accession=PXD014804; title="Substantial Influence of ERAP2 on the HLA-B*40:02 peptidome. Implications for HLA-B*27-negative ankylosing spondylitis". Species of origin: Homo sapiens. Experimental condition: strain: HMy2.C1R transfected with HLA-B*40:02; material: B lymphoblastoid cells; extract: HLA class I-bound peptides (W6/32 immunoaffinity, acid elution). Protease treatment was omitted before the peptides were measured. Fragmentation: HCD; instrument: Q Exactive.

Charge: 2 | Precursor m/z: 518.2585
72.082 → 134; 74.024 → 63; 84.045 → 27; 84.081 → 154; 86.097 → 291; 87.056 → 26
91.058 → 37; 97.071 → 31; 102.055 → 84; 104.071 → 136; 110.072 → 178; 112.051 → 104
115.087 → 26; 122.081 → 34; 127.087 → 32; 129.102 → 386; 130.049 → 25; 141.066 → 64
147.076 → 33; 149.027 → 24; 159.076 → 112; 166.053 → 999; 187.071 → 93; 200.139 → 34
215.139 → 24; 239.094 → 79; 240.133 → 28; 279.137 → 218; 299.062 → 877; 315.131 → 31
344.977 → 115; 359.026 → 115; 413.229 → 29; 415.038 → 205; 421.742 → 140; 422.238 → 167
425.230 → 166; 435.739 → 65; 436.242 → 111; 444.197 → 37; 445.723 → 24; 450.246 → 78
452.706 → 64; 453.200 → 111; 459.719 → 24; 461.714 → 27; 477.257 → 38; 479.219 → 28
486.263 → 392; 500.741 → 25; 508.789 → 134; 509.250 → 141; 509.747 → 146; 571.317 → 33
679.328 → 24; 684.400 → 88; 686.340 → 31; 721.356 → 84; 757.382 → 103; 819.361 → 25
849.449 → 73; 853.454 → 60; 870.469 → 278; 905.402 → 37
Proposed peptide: GEKKNEALM[Oxidation]
Est. probability: 0.99
Modified residues: oxidation on M9
Precursor error: -4.1 ppm
Intensity explained: 47%
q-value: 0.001
Precursor neutral mass: 1034.502 Da
Order not fixed by the main ion series: G1-E2, K4-N5
Assignments:
- 166.05: y1
- 486.26: precursor-CH4SO++
- 86.10: imm L/I
- 870.47: b8
- 279.14: y2
- 425.23: y7++
- 84.08: imm K-NH3
- 509.75: precursor-NH3++
- 509.25: precursor-H2O++
- 159.08: a2
- 757.38: b7
- 187.07: b2
- 102.06: imm E
- 721.36: y6
- 849.45: y7
- 435.74: b8++
- 686.34: b6
- 315.13: internal-NEA
- 479.22: y4
- 84.05: imm E-H2O
- 87.06: imm N
- 215.14: y2-CH4SO